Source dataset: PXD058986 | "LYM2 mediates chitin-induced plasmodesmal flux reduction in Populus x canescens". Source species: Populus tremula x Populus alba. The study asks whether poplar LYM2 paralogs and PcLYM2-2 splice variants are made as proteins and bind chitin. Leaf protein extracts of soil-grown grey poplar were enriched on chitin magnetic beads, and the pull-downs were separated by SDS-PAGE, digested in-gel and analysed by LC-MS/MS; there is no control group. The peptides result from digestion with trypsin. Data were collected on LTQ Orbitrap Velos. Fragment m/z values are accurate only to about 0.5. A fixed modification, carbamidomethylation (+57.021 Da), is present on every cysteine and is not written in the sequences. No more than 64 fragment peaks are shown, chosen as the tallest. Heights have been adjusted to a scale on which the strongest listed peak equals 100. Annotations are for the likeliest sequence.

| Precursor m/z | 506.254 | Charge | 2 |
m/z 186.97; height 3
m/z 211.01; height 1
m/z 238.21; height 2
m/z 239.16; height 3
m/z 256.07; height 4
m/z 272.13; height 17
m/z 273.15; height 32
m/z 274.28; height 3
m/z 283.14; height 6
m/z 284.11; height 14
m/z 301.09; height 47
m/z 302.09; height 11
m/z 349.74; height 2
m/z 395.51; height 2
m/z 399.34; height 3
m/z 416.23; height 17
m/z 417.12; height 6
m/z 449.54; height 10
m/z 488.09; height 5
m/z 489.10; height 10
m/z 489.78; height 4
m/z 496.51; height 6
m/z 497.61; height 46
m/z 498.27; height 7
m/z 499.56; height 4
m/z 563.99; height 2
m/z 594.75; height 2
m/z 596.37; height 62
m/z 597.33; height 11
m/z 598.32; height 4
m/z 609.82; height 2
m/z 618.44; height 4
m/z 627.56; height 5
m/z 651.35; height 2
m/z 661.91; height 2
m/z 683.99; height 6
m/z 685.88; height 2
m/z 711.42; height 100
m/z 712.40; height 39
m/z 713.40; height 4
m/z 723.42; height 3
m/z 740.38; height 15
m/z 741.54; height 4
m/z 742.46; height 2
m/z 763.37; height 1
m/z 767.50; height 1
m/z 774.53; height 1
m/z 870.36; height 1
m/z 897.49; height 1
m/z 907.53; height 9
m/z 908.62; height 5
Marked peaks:
m/z 272.13: y2
m/z 596.37: y5
m/z 711.42: y6
m/z 449.54: y7++
m/z 301.09: b2
m/z 416.23: b3
m/z 740.38: b6
m/z 283.14: b2-H2O
m/z 284.11: b2-NH3
m/z 723.42: b6-NH3
m/z 273.15: a2
m/z 497.61: precursor-H2O++
m/z 417.12: b3 isotope
m/z 597.33: y5 isotope
m/z 712.40: y6 isotope
m/z 741.54: b6 isotope
Proposed peptide: NWDPNLPR (0.99)
Bond coverage: 4 of 7
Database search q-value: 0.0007
Observed mass: 1010.493 Da